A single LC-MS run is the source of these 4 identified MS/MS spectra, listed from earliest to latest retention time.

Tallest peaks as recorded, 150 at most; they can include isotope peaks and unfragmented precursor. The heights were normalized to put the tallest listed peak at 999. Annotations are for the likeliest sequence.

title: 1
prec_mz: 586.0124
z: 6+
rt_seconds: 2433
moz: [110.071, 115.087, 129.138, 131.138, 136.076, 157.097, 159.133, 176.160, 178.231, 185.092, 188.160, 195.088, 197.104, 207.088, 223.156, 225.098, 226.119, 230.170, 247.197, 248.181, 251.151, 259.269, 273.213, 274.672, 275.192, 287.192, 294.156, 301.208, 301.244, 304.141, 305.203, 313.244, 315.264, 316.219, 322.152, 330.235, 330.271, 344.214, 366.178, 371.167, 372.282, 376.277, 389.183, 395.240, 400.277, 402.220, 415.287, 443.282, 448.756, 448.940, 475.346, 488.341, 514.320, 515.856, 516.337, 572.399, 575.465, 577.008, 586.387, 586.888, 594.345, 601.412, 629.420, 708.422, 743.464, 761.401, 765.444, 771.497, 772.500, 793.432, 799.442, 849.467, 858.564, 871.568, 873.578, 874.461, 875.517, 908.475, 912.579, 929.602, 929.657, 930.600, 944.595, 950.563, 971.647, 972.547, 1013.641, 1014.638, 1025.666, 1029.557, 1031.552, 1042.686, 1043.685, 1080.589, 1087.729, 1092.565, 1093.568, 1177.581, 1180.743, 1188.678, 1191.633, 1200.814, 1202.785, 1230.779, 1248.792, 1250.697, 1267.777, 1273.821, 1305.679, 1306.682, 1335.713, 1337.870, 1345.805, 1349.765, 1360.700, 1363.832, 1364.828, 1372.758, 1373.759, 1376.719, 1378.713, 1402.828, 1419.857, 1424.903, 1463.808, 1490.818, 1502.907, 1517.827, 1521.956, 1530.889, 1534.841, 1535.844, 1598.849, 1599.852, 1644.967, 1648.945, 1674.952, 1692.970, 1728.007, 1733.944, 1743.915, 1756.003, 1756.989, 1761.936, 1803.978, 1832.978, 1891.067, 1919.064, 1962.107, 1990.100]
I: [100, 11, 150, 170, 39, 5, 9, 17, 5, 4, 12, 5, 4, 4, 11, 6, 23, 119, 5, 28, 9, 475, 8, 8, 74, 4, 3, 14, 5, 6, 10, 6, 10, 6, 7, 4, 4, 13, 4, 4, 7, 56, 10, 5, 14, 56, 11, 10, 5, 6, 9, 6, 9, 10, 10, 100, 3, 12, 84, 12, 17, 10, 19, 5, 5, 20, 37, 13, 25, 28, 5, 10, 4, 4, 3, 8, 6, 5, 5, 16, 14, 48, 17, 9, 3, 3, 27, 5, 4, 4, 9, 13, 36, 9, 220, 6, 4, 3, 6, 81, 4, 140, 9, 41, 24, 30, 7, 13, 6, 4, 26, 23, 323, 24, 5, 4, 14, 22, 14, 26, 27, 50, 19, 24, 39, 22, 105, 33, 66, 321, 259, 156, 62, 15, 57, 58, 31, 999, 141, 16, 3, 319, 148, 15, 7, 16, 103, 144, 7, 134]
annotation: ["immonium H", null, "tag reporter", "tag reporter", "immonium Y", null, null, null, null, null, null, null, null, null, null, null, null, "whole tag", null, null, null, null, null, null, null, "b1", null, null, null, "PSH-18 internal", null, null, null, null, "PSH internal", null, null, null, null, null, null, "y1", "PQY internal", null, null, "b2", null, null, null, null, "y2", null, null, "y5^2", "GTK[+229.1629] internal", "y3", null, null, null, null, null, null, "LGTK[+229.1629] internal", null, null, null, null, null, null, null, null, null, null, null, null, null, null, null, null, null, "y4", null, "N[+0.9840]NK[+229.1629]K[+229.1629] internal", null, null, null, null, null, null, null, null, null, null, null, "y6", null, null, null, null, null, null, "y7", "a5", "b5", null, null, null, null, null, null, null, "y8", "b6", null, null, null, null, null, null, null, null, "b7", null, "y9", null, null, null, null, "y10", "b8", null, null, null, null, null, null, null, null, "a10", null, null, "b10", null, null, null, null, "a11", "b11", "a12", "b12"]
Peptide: [+229.1629]-GN[+0.9840]NK[+229.1629]K[+229.1629]N[+0.9840]GQPQYAPSHLGTK[+229.1629]PVK[+229.1629]
How sure: good, 90%
Cleavages seen: 18 of 21 | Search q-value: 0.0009 | Protein: Small, acid-soluble spore protein N (sspN, Q7WY69) | Order not shown by the fragments: N3-K5, P9-Q10

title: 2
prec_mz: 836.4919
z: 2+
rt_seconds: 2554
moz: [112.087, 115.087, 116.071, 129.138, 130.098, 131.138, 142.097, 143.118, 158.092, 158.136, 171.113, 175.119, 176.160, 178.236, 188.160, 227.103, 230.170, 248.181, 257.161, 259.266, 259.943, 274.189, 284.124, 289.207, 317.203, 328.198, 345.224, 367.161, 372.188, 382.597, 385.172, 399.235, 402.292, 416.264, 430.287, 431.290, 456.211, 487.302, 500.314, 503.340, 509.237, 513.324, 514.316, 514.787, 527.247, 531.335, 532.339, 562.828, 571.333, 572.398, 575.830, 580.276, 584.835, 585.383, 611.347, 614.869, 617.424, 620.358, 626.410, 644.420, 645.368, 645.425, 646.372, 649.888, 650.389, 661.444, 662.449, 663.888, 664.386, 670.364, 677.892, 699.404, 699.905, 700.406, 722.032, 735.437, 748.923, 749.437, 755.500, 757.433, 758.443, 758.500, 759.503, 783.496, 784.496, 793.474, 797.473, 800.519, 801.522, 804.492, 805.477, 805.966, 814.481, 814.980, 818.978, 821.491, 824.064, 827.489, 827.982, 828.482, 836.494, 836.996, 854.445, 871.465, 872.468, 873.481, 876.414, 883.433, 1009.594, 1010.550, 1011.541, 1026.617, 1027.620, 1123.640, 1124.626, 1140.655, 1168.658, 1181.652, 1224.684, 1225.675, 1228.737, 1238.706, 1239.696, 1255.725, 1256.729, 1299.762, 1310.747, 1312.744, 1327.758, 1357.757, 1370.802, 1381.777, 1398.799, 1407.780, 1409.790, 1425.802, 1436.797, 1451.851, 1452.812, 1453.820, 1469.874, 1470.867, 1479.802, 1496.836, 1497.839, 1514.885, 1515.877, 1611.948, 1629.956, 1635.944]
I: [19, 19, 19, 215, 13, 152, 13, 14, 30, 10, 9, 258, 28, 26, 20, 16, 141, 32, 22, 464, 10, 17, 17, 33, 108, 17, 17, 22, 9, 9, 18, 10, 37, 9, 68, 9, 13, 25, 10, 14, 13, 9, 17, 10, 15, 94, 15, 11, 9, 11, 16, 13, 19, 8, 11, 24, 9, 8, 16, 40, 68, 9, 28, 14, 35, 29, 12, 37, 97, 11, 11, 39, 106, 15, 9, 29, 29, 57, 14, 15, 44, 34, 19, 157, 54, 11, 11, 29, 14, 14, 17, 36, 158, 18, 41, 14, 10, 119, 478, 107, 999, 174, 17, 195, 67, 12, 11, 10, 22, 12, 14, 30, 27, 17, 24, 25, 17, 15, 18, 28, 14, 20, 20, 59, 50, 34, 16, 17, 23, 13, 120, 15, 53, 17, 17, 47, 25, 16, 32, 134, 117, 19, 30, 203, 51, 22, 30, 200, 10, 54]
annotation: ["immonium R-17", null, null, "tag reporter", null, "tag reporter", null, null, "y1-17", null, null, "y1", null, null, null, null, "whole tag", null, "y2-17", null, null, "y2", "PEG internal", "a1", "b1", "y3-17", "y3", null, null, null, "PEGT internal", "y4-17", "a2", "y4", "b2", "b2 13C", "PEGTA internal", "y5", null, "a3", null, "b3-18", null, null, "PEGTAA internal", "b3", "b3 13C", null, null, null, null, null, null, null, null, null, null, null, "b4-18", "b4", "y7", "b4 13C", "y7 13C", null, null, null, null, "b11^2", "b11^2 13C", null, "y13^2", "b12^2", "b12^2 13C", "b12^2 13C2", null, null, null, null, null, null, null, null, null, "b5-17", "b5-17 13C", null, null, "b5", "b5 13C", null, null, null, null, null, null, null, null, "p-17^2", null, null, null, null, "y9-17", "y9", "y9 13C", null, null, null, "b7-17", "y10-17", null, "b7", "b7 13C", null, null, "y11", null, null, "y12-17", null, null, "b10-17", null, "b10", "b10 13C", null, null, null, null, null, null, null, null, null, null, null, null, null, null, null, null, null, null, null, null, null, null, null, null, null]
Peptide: [+229.1629]-SLTLRPEGTAAAVR selected as M+1
How sure: firm, 99%
Cleavages seen: 11 of 13 | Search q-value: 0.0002 | Protein: Histidine--tRNA ligase (hisS, O32039) | Order not shown by the fragments: P6-E7, G8-T9

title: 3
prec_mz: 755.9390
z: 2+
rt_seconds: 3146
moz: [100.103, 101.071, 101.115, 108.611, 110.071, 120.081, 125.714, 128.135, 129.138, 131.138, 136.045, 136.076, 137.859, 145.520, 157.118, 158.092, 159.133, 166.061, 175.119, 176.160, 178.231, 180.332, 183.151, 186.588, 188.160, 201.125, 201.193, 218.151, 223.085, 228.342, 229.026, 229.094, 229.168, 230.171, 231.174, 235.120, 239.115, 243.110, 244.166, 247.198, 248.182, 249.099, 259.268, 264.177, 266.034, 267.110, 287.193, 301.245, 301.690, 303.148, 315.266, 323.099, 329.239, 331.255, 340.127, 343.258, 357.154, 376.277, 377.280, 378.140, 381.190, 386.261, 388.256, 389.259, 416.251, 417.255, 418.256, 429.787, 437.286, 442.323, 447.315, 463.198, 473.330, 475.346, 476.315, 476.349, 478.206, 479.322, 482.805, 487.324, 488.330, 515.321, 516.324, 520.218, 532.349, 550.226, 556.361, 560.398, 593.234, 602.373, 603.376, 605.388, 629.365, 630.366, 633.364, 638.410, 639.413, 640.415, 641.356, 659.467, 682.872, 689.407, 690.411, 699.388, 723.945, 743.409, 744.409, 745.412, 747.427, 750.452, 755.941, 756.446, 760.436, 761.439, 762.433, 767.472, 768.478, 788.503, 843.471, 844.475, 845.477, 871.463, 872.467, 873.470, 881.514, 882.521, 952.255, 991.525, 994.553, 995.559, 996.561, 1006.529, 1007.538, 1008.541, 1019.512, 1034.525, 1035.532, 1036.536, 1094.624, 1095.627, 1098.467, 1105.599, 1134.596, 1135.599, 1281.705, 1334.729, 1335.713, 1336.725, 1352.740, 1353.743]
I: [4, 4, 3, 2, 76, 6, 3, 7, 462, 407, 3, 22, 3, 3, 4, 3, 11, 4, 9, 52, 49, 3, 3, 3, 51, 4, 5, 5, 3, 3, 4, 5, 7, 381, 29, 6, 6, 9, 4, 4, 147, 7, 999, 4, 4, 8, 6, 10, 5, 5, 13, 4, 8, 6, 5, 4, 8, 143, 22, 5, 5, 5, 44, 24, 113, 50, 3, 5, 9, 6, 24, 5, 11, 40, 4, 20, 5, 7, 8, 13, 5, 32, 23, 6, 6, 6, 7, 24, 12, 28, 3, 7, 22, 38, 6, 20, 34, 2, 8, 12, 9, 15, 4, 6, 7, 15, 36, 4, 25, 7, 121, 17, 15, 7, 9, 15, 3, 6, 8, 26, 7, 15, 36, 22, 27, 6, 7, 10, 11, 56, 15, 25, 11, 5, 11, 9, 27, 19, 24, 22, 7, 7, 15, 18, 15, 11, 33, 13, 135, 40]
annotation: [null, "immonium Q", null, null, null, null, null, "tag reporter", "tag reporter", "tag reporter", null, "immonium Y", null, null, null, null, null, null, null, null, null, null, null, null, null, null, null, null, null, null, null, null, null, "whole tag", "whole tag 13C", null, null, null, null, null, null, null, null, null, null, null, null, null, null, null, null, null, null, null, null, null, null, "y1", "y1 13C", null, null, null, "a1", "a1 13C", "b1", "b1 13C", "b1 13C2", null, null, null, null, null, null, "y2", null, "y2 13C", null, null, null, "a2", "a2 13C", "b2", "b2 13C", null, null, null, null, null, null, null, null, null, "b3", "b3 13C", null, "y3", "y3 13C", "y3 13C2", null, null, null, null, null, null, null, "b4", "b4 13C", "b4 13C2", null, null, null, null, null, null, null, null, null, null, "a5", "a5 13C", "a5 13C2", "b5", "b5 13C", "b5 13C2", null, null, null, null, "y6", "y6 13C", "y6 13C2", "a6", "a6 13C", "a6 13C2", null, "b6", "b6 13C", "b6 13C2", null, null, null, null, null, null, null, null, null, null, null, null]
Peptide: [+229.1629]-WVNNQYVK[+229.1629] selected as M+2
How sure: firm, 99%
Cleavages seen: 7 of 7 | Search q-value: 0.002 | Protein: Glutamate--tRNA ligase (gltX, P22250) | Order not shown by the fragments: none

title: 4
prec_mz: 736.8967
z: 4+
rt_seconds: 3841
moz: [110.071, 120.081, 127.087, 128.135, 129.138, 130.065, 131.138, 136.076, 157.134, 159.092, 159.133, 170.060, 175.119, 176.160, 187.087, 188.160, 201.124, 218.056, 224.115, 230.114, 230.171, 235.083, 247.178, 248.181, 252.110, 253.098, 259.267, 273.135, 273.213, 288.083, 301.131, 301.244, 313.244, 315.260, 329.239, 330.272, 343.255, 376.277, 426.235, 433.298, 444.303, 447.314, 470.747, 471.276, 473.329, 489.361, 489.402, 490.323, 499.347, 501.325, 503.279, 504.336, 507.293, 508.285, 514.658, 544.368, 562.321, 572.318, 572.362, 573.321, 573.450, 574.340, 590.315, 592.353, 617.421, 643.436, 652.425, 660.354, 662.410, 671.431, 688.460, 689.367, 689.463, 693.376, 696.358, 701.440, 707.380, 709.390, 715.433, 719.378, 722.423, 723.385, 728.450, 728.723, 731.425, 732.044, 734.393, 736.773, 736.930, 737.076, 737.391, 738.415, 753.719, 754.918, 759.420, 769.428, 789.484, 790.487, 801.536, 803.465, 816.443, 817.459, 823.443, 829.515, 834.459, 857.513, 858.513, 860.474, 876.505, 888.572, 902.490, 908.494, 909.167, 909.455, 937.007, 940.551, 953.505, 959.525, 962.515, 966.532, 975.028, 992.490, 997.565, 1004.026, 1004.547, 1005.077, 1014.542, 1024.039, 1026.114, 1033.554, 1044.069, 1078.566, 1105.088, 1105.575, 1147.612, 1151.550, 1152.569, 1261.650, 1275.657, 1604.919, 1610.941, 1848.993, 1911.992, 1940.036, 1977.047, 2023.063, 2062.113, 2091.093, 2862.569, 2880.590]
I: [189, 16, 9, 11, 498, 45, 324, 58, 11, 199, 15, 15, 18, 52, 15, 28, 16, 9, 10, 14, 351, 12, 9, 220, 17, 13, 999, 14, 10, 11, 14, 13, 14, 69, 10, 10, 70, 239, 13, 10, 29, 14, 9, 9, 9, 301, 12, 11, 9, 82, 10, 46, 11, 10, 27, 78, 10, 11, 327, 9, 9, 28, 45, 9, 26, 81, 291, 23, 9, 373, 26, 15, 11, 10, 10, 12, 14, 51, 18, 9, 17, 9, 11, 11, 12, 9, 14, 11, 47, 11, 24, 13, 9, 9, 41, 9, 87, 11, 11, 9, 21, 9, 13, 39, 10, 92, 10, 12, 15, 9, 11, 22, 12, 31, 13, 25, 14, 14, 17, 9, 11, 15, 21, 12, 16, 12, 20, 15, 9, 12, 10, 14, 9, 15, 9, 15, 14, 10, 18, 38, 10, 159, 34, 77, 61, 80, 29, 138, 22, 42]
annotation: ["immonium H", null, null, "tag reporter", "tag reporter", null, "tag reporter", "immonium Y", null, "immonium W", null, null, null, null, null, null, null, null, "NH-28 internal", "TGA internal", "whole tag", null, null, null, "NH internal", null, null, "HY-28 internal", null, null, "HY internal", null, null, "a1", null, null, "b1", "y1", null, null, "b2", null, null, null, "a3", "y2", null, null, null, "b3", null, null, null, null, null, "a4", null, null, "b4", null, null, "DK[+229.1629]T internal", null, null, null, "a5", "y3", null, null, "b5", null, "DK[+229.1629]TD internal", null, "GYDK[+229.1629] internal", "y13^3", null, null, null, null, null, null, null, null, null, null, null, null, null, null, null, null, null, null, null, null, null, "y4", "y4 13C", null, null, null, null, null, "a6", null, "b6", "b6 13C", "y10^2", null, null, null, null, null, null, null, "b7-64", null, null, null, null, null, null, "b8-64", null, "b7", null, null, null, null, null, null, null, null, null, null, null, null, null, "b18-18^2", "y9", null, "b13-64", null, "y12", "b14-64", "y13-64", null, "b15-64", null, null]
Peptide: [+229.1629]-ITGAVWM[+15.9949]GYDK[+229.1629]TDQNHYLK[+229.1629] selected as M+1
How sure: firm, 99%
Cleavages seen: 13 of 18 | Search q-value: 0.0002 | Protein: Penicillin-binding protein 1F (pbpF, P38050) | Order not shown by the fragments: G8-Y9, K11-N15

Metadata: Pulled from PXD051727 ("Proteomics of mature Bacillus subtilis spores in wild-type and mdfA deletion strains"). The sample under study is from Bacillus subtilis PY79. For digestion, trypsin was used. Data were collected on Orbitrap Fusion.